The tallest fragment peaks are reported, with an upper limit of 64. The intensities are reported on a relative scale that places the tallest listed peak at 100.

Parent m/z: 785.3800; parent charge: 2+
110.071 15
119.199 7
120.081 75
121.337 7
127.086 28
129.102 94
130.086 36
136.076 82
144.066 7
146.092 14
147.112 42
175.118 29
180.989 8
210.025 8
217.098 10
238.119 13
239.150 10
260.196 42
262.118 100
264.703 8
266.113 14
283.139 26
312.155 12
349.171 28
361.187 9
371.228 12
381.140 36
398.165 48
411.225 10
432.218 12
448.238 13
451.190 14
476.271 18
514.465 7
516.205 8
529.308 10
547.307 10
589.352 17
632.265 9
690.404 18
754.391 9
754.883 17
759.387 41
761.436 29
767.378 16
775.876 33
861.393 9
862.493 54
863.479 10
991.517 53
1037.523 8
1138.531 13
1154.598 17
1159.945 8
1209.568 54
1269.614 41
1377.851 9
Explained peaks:
y1-H2O	129.102
y1-NH3	130.086
Y immonium	136.076
y1	147.112
y2	260.196
b2-H2O	283.139
y3-H2O	371.228
b3-H2O	398.165
y4	476.271
y5	589.352
y6	690.404
y7	761.436
y8	862.493
y9	991.517
y10	1154.598
y11	1269.614
Possible identities:
1. (carb)-Q(deam)KDYETATLSEIK	85%
Chemical formula: C67H108N16O27
Calculated monoisotopic mass: 1568.7570 Da
From protein: Alpha-actinin-1 (ACTN1, P12814)
Residues: 419-431
Species: Homo sapiens
Precursor neutral mass: 1568.745 Da

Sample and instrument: The biological source of the sample is Homo sapiens. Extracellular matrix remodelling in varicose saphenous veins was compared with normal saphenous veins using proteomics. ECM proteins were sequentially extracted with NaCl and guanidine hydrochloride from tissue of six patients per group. Recorded for this sample: material: saphenous vein tissue; clinical group: varicose vein; extract: 0.5 M NaCl extract. Proteolytic enzyme: trypsin. Spectra were acquired by HCD fragmentation.